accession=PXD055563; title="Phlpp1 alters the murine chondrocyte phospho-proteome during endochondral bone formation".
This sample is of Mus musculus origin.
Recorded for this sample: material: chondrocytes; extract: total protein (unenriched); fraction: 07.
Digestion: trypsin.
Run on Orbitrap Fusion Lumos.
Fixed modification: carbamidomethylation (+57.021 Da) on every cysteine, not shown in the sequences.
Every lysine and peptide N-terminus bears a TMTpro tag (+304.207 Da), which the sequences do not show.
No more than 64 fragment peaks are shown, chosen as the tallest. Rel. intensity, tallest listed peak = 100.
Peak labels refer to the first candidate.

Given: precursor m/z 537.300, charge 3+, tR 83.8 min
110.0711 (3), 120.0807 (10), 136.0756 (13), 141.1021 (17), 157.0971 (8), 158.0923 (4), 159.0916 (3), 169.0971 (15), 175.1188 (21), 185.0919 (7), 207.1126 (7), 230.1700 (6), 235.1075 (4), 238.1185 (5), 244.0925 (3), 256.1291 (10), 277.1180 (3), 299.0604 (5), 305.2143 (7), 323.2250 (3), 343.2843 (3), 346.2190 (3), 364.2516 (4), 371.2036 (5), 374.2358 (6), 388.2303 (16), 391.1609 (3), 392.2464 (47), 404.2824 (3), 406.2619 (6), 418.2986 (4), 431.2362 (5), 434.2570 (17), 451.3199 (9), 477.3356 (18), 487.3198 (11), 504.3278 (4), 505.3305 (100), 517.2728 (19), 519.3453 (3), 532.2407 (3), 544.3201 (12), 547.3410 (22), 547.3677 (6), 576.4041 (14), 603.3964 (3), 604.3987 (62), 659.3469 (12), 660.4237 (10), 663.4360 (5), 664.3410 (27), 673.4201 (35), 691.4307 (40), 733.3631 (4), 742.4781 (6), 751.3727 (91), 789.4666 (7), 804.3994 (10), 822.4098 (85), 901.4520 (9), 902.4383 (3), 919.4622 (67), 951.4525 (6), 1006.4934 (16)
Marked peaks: 175.1188: y1 +R, 388.2303: y3 +NV, 517.2728: y4 +E, 664.3410: y5 +F, 751.3727: y6 +S, 822.4098: y7 +A, 919.4622: y8 +P, 1006.4934: y9 +S, 392.2464: b1 +S, 505.3305: b2 +L, 604.3987: b3 +V, 691.4307: b4 +S, 158.0923: y1-NH3, 371.2036: y3-NH3, 733.3631: y6-H2O, 804.3994: y7-H2O, 901.4520: y8-H2O, 902.4383: y8-NH3, 487.3198: b2-H2O, 673.4201: b4-H2O, 364.2516: a1, 477.3356: a2, 576.4041: a3, 663.4360: a4, 141.1021: internal PA-CO, 157.0971: internal SP-CO, 169.0971: internal PA, 185.0919: internal SP, 207.1126: internal SF-CO, 235.1075: internal SF, 238.1185: internal SPA-H2O, 244.0925: internal EN, 256.1291: internal SPA, 277.1180: internal FE, 391.1609: internal FEN, 532.2407: internal PASFE, 120.0807: Imm-F, 305.2143: intact tag
Best match: SLVSPASFENVR [confident]
Mods: only the fixed ones
Chemical formula: C65[13C]7H117N17[15N]2O22
Calculated mass: 1608.8796 Da
Explained intensity: 82%
Backbone bonds with an ion: 10 of 11
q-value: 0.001
Termini: one end was not made by the enzyme